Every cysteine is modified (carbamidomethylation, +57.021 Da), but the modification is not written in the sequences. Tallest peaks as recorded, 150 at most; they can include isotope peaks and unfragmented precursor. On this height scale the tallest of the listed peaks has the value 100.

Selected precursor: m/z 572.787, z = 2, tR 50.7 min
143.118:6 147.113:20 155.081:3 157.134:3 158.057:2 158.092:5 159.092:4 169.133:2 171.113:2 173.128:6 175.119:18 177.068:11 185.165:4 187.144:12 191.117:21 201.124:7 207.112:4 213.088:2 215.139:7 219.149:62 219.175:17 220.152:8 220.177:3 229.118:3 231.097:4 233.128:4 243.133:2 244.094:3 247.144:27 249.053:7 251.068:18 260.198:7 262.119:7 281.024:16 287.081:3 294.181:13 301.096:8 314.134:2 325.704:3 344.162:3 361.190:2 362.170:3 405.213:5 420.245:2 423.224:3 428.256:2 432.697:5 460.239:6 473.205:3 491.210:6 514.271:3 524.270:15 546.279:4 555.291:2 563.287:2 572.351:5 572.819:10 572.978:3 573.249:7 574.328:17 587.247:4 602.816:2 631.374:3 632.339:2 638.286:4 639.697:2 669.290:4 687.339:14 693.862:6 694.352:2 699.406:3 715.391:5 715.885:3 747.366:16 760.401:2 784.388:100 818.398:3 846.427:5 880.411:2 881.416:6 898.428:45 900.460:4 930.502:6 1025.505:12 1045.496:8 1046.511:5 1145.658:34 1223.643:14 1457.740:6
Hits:
  VFNPYTEFK	0.99
Molecular formula: C56H77N11O15 | Bonds covered: 8 of 8 | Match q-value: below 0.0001 | Organism: Homo sapiens | Observed mass: 1143.559 Da | Residues the ladder does not order: none
Interpreted peaks: 147.11 is y1; 213.09 is TE-H2O internal; 219.15 is a2; 220.15 is a2 13C; 231.10 is TE internal; 247.14 is b2; 262.12 is FN internal; 294.18 is y2; 344.16 is b3-NH3; 361.19 is b3; 362.17 is PYT internal; 405.21 is y3-H2O; 423.22 is y3; 491.21 is PYTE internal; 524.27 is y4; 638.29 is PYTEF internal; 687.34 is y5; 784.39 is y6; 880.41 is y7-H2O; 898.43 is y7; 1045.50 is y8

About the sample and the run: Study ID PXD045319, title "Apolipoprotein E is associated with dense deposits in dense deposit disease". The sample was taken from Homo sapiens. Sample details: material: laser-microdissected glomeruli (FFPE kidney biopsy); clinical group: C3 glomerulonephritis. The protease used was trypsin.